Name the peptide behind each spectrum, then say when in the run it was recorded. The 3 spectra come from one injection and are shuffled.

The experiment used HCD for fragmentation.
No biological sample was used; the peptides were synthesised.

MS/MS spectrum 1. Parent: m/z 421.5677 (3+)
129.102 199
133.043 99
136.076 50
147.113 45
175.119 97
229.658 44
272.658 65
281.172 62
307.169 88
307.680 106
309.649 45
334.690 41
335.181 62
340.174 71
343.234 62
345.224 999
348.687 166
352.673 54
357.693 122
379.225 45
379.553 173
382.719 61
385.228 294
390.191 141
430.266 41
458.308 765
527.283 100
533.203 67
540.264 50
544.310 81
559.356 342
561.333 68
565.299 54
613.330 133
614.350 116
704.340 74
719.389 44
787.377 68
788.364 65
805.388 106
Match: KITSNC[Carbamidomethyl]TIGLR
Match confidence: near certain
Interpreted peaks: 133.043: immonium C(cam), 175.119: y1, 229.658: y4^2, 272.658: b5^2, 343.234: b3, 345.224: y3, 352.673: b6^2, 430.266: b4, 458.308: y4, 527.283: b5-NH3, 544.310: b5, 559.356: y5, 704.340: b6, 719.389: y6, 787.377: b7-H2O, 788.364: b7-NH3, 805.388: b7
Elution time: 22.9 minutes

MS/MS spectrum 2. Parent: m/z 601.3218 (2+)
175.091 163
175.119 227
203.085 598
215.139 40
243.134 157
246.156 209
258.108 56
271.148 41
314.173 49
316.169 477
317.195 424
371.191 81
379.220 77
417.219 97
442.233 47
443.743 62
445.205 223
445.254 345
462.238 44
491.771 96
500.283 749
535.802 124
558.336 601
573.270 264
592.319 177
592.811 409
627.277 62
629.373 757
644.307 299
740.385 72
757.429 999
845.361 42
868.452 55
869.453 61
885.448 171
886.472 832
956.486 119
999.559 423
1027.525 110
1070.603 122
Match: MALEQALQAAR
Match confidence: near certain
Interpreted peaks: 175.091: a2, 175.119: y1, 203.085: b2, 215.139: int. LE-CO, 243.134: int. LE, 246.156: y2, 258.108: int. EQ, 314.173: int. ALE, 316.169: b3, 317.195: y3, 371.191: int. LEQ, 379.220: y7^2, 442.233: int. ALEQ, 443.743: y8^2, 445.254: y4, 491.771: y9-NH3^2, 500.283: y9^2, 535.802: y10^2, 558.336: y5, 573.270: b5, 592.319: prec-H2O^2, 592.811: prec-NH3^2, 627.277: b6-NH3, 629.373: y6, 644.307: b6, 757.429: y7, 869.453: y8-NH3, 885.448: b8, 886.472: y8, 956.486: b9, 999.559: y9, 1027.525: b10, 1070.603: y10
Elution time: 37.4 minutes

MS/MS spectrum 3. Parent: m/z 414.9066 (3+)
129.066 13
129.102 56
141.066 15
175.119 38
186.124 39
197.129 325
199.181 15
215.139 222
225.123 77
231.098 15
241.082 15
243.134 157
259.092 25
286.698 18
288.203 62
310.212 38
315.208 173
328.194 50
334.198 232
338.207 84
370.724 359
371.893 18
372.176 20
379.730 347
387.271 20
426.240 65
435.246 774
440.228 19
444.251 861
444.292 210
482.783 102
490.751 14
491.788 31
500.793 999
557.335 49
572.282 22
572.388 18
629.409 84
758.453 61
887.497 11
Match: ELLEEGKGVIR
Match confidence: near certain
Interpreted peaks: 175.119: y1, 186.124: int. GK, 215.139: a2, 225.123: b2-H2O, 231.098: int. EE-CO, 241.082: int. EE-H2O, 243.134: b2, 259.092: int. EE, 286.698: y5^2, 288.203: y2, 315.208: y6^2, 334.198: y9^3, 338.207: b3-H2O, 370.724: y7-H2O^2, 371.893: y10^3, 372.176: int. LEE, 379.730: y7^2, 387.271: y3, 435.246: y8-H2O^2, 444.251: y8^2, 444.292: y4, 491.788: y9-H2O^2, 500.793: y9^2, 557.335: y10^2, 572.388: y5, 629.409: y6, 758.453: y7, 887.497: y8
Elution time: 28.1 minutes